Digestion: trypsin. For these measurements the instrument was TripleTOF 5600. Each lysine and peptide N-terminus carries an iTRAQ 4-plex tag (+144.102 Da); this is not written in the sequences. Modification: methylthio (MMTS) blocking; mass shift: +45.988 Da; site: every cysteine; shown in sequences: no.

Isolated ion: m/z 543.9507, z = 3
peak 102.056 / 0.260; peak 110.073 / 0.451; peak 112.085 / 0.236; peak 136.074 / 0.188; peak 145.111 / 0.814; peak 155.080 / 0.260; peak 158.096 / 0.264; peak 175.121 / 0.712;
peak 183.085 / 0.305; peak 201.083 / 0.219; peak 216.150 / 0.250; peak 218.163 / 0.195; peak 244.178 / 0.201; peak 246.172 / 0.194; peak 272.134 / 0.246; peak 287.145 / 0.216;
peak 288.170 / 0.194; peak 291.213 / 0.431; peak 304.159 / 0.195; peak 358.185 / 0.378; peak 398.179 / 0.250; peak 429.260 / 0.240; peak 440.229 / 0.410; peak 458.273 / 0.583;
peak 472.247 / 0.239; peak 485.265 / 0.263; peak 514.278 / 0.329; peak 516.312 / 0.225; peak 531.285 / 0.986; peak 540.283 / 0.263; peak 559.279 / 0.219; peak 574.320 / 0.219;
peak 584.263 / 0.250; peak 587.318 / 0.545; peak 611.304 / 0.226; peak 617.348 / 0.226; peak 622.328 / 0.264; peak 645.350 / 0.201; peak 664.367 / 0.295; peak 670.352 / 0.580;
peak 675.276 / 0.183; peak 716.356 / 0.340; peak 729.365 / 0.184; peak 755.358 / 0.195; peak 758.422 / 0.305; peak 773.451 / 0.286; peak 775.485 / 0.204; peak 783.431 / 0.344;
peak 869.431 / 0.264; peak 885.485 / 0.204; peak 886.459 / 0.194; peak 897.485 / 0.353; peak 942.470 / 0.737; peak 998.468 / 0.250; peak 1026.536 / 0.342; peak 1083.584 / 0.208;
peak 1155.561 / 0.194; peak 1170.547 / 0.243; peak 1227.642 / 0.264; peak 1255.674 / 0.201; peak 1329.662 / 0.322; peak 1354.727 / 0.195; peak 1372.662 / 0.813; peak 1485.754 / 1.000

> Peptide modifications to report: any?
No, nothing to report.

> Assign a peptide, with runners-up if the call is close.
IEAEENLRGVAER 99%

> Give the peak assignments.
- 102.056: imm. E
- 112.085: imm. R-NH3
- 145.111: intact tag
- 158.096: y1-NH3
- 175.121: y1
- 304.159: y2
- 458.273: b3
- 531.285: y5
- 587.318: b4
- 622.328: y11++
- 670.352: y6-NH3
- 716.356: b5
- 897.485: y8-NH3
- 1026.536: y9-NH3
- 1155.561: y10-NH3
- 1255.674: b10
- 1372.662: y12